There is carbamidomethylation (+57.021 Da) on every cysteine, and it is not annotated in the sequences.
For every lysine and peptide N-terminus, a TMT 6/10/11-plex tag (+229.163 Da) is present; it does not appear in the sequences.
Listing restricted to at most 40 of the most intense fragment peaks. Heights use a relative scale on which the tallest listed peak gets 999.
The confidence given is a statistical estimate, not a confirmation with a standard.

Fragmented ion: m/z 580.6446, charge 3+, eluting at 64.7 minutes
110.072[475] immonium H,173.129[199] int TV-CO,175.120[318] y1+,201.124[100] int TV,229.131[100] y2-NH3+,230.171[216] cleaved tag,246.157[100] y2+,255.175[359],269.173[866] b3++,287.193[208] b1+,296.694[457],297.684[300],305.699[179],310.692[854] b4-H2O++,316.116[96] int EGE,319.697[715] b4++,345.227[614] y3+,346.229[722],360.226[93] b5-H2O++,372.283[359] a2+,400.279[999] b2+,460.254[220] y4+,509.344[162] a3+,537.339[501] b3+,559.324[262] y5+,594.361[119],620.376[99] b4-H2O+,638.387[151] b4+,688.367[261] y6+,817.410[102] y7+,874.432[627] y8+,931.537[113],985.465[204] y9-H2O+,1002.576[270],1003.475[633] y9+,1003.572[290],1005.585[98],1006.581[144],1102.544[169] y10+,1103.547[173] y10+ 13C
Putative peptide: GIHTVEGEEVDVAR - 99%
Mods: only the fixed ones
Calculated monoisotopic mass: 1738.9053 Da
Protein match: Peptidase U32 (Dhaf_3558, B8FQB5)
Species: Desulfitobacterium hafniense
Neutral mass: 1738.912 Da
Order not shown by the fragments: none

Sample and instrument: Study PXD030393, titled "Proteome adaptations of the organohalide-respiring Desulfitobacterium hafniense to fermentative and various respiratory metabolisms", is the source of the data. Sample: Desulfitobacterium hafniense DCB-2. Recorded for this sample: strain: DCB-2; material: cells; extract: OFF-Gel peptide fraction; fraction: 02. Protein digestion was performed with trypsin. Recorded with HCD fragmentation (instrument: Orbitrap Fusion Lumos).